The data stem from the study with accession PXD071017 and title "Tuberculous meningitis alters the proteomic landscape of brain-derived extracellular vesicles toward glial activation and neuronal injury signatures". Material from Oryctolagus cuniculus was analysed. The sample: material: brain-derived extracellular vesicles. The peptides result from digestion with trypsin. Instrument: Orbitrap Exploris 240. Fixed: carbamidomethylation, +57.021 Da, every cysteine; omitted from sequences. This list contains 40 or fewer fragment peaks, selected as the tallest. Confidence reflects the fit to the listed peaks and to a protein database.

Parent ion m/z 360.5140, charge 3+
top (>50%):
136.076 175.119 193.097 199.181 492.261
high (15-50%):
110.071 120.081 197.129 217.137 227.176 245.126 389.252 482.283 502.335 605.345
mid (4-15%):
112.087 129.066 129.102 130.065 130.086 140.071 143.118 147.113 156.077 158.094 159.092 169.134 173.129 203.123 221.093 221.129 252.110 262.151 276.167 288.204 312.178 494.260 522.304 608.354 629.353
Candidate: GYETFGIHR
How sure: 0.99
Could also be: none
Elemental formula: C49H70N14O14 | Mass error: +0.5 ppm | Share of listed intensity explained: 43% | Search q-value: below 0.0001 | Source protein: 1,4-alpha-glucan-branching enzyme (GBE1, A0A5F9C8G2) | Location: 84-92 | Order not fixed by the main ion series: G1-Y2, E3-T4, G6-I7
Matched peaks: {"110.071": "imm H", "112.087": "imm R-NH3", "120.081": "imm F", "136.076": "imm Y", "158.094": "y1-NH3+", "175.119": "y1+", "193.097": "a2+", "221.093": "b2+", "312.178": "y2+", "482.283": "y4+", "629.353": "y5+"}